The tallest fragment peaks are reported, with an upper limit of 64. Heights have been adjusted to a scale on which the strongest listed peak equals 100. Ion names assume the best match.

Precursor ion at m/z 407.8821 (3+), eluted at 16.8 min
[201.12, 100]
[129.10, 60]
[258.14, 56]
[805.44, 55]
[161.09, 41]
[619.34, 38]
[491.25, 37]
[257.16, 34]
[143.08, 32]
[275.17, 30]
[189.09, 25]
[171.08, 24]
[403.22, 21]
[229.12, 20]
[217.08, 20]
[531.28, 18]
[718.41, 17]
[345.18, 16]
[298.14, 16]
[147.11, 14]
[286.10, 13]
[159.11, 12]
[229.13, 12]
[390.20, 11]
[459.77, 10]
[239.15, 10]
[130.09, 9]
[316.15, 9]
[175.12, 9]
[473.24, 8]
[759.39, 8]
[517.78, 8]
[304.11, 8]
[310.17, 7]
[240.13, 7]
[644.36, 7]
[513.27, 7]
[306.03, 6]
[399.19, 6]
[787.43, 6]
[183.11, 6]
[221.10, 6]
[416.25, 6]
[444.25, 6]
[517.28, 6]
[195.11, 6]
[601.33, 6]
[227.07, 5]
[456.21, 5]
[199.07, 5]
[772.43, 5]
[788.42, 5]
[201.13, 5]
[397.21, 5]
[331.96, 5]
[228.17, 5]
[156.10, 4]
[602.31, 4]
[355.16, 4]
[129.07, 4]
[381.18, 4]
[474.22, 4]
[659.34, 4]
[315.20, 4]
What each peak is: y1 at 147.11, y2 at 275.17, y3 at 390.20, y4 at 491.25, y5 at 619.34, y5 2+ at 310.17, y6 at 718.41, y7 at 805.44, y7 2+ at 403.22, y8 2+ at 459.77, y9 2+ at 517.28, b2 at 189.09, b3 at 304.11, y1-H2O at 129.10, y1-NH3 at 130.09, y2-H2O at 257.16, y2-NH3 at 258.14, y4-H2O at 473.24, y4-NH3 at 474.22, y5-H2O at 601.33, y5-NH3 at 602.31, y7-H2O at 787.43, y7-NH3 at 788.42, b2-H2O at 171.08, b3-H2O at 286.10, b4-H2O at 399.19, a2 at 161.09, IS-H2O internal at 183.11, TD-H2O internal at 199.07, IS internal at 201.12, TD internal at 217.08, VK internal at 228.17, DI internal at 229.12, DIS-H2O internal at 298.14, SVK internal at 315.20, DIS internal at 316.15, KTD internal at 345.18, SVKT internal at 416.25, VKTD internal at 444.25
Interpretation: STDISVKTDQK
Confidence: confident
Not ruled out: -
Calculated monoisotopic mass: 1220.6248 Da
Mass error: -0.3 ppm
Intensity explained: 79%
Bonds covered: 9 of 10
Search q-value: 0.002

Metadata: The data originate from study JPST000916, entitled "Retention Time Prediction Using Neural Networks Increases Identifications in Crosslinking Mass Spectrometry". The origin of the sample is Escherichia coli. Peptides were produced with trypsin as the protease. The mass spectrometer used for acquisition was Q Exactive.